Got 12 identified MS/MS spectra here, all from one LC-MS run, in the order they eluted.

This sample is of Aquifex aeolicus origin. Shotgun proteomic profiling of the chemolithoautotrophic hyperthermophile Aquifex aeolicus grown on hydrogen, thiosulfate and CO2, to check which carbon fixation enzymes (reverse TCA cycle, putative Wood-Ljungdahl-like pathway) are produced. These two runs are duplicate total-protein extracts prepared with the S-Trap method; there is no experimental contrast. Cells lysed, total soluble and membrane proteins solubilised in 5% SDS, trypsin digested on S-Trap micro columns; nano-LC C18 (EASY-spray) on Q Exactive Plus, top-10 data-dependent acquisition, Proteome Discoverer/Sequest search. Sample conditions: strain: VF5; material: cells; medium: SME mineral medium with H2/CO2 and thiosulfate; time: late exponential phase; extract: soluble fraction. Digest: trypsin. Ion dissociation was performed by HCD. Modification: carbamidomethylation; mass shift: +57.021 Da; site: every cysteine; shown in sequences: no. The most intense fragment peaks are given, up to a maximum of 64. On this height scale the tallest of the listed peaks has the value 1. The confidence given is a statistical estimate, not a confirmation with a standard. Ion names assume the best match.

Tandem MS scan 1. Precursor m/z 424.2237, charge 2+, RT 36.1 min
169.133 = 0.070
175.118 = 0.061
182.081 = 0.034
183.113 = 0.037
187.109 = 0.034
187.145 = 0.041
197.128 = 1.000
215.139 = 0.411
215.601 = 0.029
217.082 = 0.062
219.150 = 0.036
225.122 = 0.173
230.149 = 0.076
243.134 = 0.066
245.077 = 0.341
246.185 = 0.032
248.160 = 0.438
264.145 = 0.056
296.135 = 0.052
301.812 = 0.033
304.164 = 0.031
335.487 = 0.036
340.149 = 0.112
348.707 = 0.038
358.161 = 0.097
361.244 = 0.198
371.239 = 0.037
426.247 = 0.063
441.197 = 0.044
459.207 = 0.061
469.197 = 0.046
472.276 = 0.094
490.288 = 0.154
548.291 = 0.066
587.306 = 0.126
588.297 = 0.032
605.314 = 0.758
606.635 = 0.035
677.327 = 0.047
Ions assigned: 248.160 [y2] | 361.244 [y3] | 490.288 [y4] | 605.314 [y5] | 243.134 [b2] | 358.161 [b3] | 230.149 [y2-H2O] | 472.276 [y4-H2O] | 587.306 [y5-H2O] | 225.122 [b2-H2O] | 340.149 [b3-H2O] | 469.197 [b4-H2O] | 215.139 [a2] | 217.082 [internal-DE-CO] | 245.077 [internal-DE] | 459.207 [internal-DELT]
Putative peptide: EIDELTK [98%]
Precursor error: -0.7 ppm
Matched intensity: 62%

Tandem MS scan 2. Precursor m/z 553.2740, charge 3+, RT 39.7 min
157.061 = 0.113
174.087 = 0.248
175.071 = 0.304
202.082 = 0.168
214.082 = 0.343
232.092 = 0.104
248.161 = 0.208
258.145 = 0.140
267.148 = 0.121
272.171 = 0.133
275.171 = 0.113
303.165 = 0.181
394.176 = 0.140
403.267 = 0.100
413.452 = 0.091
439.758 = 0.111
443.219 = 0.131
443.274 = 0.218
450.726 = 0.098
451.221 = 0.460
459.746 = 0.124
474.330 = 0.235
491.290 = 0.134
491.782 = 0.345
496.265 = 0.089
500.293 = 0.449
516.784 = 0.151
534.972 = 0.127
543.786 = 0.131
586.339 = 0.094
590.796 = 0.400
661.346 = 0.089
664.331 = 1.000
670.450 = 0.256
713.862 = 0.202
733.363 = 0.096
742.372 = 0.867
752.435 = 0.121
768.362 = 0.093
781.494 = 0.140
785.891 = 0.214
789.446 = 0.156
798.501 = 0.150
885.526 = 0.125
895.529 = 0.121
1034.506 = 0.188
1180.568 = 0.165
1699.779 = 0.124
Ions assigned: 275.171 [y2] | 403.267 [y3] | 661.346 [y5] | 789.446 [y6] | 459.746 [y7^2] | 1180.568 [y9] | 590.796 [y9^2] | 664.331 [y10^2] | 713.862 [y11^2] | 742.372 [y12^2] | 785.891 [y13^2] | 175.071 [b2] | 232.092 [b3] | 258.145 [y2-NH3] | 733.363 [y12-H2O^2] | 157.061 [b2-H2O] | 214.082 [b3-H2O]
Putative peptide: SSGVFFDEKEEKQK [99%]
Precursor error: +0.4 ppm
Matched intensity: 46%

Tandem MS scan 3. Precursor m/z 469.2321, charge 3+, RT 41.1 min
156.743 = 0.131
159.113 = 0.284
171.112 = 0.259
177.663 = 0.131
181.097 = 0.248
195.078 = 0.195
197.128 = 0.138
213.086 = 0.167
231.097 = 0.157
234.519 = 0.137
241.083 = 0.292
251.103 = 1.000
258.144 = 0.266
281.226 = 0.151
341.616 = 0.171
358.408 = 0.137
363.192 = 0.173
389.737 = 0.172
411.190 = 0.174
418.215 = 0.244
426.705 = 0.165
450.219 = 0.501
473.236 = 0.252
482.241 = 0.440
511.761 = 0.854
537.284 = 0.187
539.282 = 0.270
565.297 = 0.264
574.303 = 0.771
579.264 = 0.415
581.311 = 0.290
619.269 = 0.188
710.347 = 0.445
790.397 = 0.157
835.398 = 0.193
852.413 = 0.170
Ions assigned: 363.192 [y3] | 450.219 [y4] | 579.264 [y5] | 482.241 [y8^2] | 574.303 [y10^2] | 258.144 [y2-H2O] | 473.236 [y8-H2O^2] | 565.297 [y10-H2O^2] | 241.083 [b2-H2O] | 581.311 [b5-H2O] | 710.347 [b6-H2O] | 231.097 [a2]
Putative peptide: EEALREVESSEK [90%]
Precursor error: +0.9 ppm
Matched intensity: 42%

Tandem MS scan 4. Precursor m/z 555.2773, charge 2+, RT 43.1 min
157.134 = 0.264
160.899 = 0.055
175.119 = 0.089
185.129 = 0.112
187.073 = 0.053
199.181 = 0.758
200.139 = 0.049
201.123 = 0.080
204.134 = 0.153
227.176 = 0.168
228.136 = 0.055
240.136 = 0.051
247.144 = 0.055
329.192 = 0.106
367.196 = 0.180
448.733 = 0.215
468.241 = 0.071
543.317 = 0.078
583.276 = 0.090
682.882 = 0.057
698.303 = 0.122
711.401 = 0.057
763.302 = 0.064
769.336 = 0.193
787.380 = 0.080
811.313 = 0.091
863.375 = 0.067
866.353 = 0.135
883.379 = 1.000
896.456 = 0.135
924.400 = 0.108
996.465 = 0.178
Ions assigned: 204.134 [y2] | 367.196 [y3] | 468.241 [y4] | 583.276 [y5] | 698.303 [y6] | 769.336 [y7] | 883.379 [y8] | 996.465 [y9] | 227.176 [b2] | 866.353 [y8-NH3] | 199.181 [a2] | 187.073 [internal-AD] | 200.139 [internal-IN-CO] | 228.136 [internal-IN]
Putative peptide: IINADDTYGK [99%]
Precursor error: -0.0 ppm
Matched intensity: 64%

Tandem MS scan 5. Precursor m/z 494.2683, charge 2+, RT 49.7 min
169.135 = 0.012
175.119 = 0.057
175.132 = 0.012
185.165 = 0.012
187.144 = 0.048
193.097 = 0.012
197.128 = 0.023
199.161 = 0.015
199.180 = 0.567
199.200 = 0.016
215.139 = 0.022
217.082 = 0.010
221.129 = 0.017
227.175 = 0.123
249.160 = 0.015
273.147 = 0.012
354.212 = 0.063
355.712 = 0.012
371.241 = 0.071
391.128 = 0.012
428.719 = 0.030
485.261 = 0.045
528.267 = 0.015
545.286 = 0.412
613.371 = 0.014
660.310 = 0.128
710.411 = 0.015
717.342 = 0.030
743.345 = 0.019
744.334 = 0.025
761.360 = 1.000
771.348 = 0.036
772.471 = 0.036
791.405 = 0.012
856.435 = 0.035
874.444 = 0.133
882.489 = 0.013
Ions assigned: 175.119 [y1] | 761.360 [y5] | 874.444 [y6] | 227.175 [b2] | 743.345 [y5-H2O] | 744.334 [y5-NH3] | 856.435 [y6-H2O] | 428.719 [y6-H2O^2] | 199.180 [a2] | 485.261 [p-H2O^2]
Putative peptide: LLFEFYR [85%]
Precursor error: -0.5 ppm
Matched intensity: 65%

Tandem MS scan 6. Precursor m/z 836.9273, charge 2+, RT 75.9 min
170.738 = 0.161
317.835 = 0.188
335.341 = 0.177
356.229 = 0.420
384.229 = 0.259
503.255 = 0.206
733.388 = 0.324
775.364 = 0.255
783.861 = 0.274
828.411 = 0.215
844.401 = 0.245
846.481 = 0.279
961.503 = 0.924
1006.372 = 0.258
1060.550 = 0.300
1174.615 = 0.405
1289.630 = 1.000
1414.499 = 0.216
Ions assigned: 733.388 [y6] | 846.481 [y7] | 961.503 [y8] | 1060.550 [y9] | 1174.615 [y10] | 1289.630 [y11] | 384.229 [b5] | 828.411 [p-NH3^2]
Putative peptide: AGVGVDNVDIEEATKR [90%]
Precursor error: -1.6 ppm
Matched intensity: 61%

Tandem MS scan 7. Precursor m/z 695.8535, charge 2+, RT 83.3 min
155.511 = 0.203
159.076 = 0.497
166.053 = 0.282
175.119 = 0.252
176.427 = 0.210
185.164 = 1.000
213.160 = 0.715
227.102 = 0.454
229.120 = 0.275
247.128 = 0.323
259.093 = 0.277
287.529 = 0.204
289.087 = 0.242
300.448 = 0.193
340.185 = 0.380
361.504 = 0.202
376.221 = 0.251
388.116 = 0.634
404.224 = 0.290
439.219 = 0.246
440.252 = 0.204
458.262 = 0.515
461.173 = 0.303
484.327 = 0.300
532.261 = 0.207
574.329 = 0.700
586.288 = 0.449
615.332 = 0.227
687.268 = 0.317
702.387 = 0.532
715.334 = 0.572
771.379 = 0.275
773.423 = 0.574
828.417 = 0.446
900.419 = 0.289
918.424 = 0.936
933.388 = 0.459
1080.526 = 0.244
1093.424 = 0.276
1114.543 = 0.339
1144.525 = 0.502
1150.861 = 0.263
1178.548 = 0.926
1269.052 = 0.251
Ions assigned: 175.119 [y1] | 404.224 [y3] | 574.329 [y5] | 702.387 [y6] | 773.423 [y7] | 1178.548 [y10] | 213.160 [b2] | 1114.543 [y10-CH4SO] | 185.164 [a2]
Putative peptide: IVEEM[+15.9949]AQGLTQR [99%]
Precursor error: +0.2 ppm
Matched intensity: 31%

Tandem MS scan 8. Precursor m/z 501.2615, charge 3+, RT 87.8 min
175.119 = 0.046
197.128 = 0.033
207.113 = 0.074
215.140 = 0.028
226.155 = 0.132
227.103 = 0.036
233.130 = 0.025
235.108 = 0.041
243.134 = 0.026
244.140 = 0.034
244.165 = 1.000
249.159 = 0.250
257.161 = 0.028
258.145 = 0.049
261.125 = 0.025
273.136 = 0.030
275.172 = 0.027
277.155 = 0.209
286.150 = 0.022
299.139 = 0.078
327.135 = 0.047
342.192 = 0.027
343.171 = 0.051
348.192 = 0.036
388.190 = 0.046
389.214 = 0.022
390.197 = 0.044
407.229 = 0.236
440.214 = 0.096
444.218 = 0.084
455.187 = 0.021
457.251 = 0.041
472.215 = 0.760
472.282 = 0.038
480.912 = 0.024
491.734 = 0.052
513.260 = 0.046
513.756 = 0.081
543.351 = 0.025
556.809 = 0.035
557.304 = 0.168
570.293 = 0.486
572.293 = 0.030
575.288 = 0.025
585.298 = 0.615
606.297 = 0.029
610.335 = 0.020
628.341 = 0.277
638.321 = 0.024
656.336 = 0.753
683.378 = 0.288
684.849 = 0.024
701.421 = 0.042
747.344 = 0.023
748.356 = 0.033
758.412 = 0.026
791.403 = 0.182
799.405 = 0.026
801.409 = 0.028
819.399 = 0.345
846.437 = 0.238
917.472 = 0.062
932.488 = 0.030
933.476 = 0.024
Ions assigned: 244.165 [y2] | 407.229 [y3] | 570.293 [y4] | 683.378 [y5] | 342.192 [y5^2] | 846.437 [y6] | 917.472 [y7] | 286.150 [b2] | 343.171 [b3] | 472.215 [b4] | 585.298 [b5] | 656.336 [b6] | 819.399 [b7] | 932.488 [b8] | 226.155 [y2-H2O] | 390.197 [y3-NH3] | 455.187 [b4-NH3] | 638.321 [b6-H2O] | 444.218 [a4] | 557.304 [a5] | 628.341 [a6] | 791.403 [a7] | 207.113 [internal-AY-CO] | 215.140 [internal-EL-CO] | 233.130 [internal-YP-CO] | 235.108 [internal-AY] | 243.134 [internal-EL] | 249.159 [internal-YI-CO] | 261.125 [internal-YP] | 277.155 [internal-YI] | 299.139 [internal-YY-CO] | 327.135 [internal-YY] | 348.192 [internal-LAY]
Putative peptide: REGELAYIYYPK [99%]
Precursor error: +0.9 ppm
Matched intensity: 86%

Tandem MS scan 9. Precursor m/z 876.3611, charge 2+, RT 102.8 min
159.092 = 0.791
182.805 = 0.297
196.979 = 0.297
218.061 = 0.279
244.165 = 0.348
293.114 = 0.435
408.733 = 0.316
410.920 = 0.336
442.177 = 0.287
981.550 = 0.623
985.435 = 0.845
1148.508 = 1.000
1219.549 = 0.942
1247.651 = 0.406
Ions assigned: 985.435 [y8] | 1148.508 [y9] | 1219.549 [y10] | 218.061 [b2] | 159.092 [Imm-W]
Putative peptide: GCWEAYCSSYAIER [90%]
Precursor error: -0.2 ppm
Matched intensity: 54%

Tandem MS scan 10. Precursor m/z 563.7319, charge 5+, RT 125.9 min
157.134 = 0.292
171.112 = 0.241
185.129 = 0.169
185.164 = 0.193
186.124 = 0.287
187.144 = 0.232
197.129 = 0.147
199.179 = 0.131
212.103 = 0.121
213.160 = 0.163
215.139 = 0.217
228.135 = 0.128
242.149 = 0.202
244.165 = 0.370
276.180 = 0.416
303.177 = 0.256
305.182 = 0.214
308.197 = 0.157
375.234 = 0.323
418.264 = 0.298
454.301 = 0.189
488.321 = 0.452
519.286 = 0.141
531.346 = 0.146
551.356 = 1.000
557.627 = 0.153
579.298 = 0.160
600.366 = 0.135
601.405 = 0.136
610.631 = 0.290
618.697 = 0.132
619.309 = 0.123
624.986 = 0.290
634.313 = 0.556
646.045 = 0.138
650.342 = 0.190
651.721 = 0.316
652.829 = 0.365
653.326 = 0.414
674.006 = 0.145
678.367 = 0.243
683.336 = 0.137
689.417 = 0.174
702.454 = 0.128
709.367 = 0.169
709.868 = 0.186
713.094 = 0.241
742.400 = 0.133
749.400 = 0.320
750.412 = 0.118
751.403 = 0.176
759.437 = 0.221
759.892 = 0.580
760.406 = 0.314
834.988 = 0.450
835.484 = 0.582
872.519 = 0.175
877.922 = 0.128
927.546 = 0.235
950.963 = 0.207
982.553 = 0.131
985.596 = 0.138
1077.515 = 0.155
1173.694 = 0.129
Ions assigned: 305.182 [y3] | 418.264 [y4] | 531.346 [y5] | 759.437 [y7] | 872.519 [y8] | 985.596 [y9] | 1173.694 [y11] | 834.988 [y16^2] | 927.546 [y18^2] | 618.697 [y18^3] | 651.721 [y19^3] | 689.417 [y20^3] | 713.094 [y21^3] | 579.298 [b5] | 678.367 [b6] | 749.400 [b7] | 742.400 [y7-NH3] | 835.484 [y16^2 iso1]
Putative peptide: MKVGYVAIVGKPNVGKSTLLNNLLGTK [99%]
Precursor error: +1.1 ppm
Matched intensity: 28%

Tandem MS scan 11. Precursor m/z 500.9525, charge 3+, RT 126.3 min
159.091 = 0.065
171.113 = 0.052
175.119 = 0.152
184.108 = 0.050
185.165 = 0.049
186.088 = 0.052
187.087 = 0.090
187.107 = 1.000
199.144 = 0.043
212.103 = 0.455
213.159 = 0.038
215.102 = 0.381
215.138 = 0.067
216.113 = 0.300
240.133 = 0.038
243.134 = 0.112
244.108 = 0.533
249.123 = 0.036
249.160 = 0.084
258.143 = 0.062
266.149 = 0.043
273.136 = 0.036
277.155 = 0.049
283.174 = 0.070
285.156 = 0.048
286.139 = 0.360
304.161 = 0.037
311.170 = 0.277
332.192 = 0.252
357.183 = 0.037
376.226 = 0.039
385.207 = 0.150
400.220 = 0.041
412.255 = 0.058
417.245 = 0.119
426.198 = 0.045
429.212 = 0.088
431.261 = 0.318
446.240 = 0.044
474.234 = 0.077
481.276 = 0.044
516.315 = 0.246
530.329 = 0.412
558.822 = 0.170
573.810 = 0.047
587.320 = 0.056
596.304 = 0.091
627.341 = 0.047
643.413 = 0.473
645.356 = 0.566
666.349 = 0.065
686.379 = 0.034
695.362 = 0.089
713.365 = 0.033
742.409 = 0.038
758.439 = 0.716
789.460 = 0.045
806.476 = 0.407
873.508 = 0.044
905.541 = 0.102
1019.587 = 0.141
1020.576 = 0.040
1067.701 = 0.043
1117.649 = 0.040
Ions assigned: 332.192 [y3] | 431.261 [y4] | 530.329 [y5] | 643.413 [y6] | 806.476 [y7] | 905.541 [y8] | 1019.587 [y9] | 558.822 [y10^2] | 215.102 [b2] | 286.139 [b3] | 385.207 [b4] | 596.304 [b6] | 187.107 [a2] | 258.143 [a3] | 171.113 [internal-VA] | 184.108 [internal-PN-CO] | 185.165 [internal-IV-CO] | 186.088 [internal-GQ] | 199.144 [internal-VV] | 212.103 [internal-PN] | 213.159 [internal-IV] | 249.160 [internal-YI-CO] | 277.155 [internal-YI] | 285.156 [internal-VGQ] | 311.170 [internal-VPN] | 474.234 [internal-PNVY] | 587.320 [internal-PNVYI]
Putative peptide: DVAVPNVYIVVGQK [99%]
Precursor error: +0.6 ppm
Matched intensity: 57%
Likely interfering peptide: GWLEVLER, 2+, precursor 501.27. Ions: 175.119 [y1] | 244.108 [b2] | 304.161 [y2] | 417.245 [y3] | 516.315 [y4] | 645.356 [y5] | 758.439 [y6]

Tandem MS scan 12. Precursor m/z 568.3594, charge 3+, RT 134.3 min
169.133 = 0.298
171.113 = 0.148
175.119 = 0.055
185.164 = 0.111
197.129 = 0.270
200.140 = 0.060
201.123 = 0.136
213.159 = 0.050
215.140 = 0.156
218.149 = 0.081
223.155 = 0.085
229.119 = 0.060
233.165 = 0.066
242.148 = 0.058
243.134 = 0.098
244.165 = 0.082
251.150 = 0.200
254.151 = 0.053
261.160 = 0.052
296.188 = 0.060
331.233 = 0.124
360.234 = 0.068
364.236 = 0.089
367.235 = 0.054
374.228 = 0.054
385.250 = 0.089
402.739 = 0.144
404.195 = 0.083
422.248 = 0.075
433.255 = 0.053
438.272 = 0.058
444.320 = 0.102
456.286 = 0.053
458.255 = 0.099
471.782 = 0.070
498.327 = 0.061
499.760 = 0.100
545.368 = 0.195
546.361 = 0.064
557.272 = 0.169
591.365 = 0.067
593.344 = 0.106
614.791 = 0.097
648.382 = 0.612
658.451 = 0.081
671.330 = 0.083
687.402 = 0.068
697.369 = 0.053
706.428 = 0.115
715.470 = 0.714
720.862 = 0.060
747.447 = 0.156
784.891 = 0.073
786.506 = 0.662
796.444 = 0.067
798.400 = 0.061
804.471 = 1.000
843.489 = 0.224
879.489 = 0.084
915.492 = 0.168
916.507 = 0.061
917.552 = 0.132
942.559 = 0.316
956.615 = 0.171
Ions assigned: 218.149 [y2] | 331.233 [y3] | 444.320 [y4] | 545.368 [y5] | 658.451 [y6] | 715.470 [y7] | 786.506 [y8] | 956.615 [y10] | 251.150 [b2] | 364.236 [b3] | 591.365 [b6] | 296.188 [b6^2] | 648.382 [b7] | 747.447 [b8] | 374.228 [b8^2] | 804.471 [b9] | 402.739 [b9^2] | 917.552 [b10] | 200.140 [y2-H2O] | 201.123 [y2-NH3] | 385.250 [y8-NH3^2] | 223.155 [a2] | 171.113 [internal-IG] | 197.129 [internal-LT-H2O] | 215.140 [internal-LT] | 242.148 [internal-GLA]
Putative peptide: HLLIGGGVGLAGLTLLAK [99%]
Precursor error: +3.4 ppm
Matched intensity: 61%